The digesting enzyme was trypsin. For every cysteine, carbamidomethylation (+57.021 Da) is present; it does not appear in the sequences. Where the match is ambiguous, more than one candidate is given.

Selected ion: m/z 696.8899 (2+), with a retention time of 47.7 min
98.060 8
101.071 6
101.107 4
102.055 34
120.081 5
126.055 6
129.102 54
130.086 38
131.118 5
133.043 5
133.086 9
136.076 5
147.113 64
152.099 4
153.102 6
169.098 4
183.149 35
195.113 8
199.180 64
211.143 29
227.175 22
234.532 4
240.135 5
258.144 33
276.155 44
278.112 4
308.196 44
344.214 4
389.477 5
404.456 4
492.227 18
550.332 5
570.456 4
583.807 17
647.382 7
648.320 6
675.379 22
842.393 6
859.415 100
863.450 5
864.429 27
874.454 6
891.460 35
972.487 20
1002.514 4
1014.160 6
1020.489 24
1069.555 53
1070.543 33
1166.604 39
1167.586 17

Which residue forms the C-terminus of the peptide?
Lysine (K)

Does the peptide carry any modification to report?
No, there is none to report.

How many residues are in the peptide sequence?
It has 13 residues.

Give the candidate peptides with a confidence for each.
1) LLPPLPNGVSEEK [high, 99%]

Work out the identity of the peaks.
147.113 = y_1, 276.155 = y_2, 492.227 = y_4, 648.320 = y_6, 859.415 = y_8, 972.487 = y_9, 1069.555 = y_10, 1166.604 = y_11, 583.807 = y_11(2+), 227.175 = b_2, 129.102 = y_1-18, 130.086 = y_1-17, 258.144 = y_2-18, 842.393 = y_8-17, 199.180 = a_2, 183.149 = internal-LP-28, 195.113 = internal-PP, 211.143 = internal-LP, 308.196 = internal-LPP, 101.107 = immonium K, 102.055 = immonium E, 1070.543 = y_10 iso1

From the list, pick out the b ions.
b2.

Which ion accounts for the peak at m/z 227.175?
m/z 227.175: b_2, the first 2 residues (LL), charge 1+.

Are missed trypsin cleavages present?
No site was missed.